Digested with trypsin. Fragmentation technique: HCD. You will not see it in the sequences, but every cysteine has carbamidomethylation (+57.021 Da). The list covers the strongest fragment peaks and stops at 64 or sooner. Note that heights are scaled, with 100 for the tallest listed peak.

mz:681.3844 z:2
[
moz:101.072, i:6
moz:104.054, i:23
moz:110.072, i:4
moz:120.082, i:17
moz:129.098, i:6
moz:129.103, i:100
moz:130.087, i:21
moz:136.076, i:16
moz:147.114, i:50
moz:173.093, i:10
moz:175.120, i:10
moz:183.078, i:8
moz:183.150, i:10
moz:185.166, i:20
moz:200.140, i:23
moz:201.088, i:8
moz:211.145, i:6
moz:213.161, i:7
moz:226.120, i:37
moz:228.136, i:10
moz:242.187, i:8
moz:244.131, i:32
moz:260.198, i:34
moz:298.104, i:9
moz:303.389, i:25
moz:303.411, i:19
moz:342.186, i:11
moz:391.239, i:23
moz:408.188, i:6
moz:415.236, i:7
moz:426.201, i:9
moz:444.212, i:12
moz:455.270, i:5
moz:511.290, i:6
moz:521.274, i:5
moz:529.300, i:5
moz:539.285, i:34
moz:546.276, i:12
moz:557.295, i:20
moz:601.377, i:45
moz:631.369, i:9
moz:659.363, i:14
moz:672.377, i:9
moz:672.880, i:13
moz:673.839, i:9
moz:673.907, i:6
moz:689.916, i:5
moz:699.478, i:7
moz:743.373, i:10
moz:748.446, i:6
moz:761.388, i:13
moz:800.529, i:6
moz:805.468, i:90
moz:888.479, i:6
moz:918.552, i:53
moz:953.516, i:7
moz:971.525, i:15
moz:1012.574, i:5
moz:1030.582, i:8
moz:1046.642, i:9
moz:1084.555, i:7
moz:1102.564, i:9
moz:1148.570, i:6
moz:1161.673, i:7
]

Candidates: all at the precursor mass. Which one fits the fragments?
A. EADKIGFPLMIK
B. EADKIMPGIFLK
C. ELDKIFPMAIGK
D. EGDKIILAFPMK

A; EADKIGFPLMIK.

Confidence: 0.99
Fragment matches: 147.114 [y1+], 260.198 [y2+], 391.239 [y3+], 601.377 [y5+], 748.446 [y6+], 805.468 [y7+], 918.552 [y8+], 1046.642 [y9+], 1161.673 [y10+], 201.088 [b2+], 444.212 [b4+], 557.295 [b5+], 761.388 [b7+], 971.525 [b9+], 1102.564 [b10+], 129.103 [y1-H2O+], 130.087 [y1-NH3+], 242.187 [y2-H2O+], 183.078 [b2-H2O+], 298.104 [b3-H2O+], 426.201 [b4-H2O+], 539.285 [b5-H2O+], 743.373 [b7-H2O+], 953.516 [b9-H2O+], 1084.555 [b10-H2O+], 173.093 [a2+], 529.300 [a5+], 672.377 [precursor-H2O++], 183.150 [int(PL-CO)], 211.145 [int(PL)], 244.131 [int(DK)], 342.186 [int(PLM)], 415.236 [int(IGFP)], 455.270 [int(PLMI)], 104.054 [Imm-M], 120.082 [Imm-F], 672.880 [precursor-H2O++ iso1]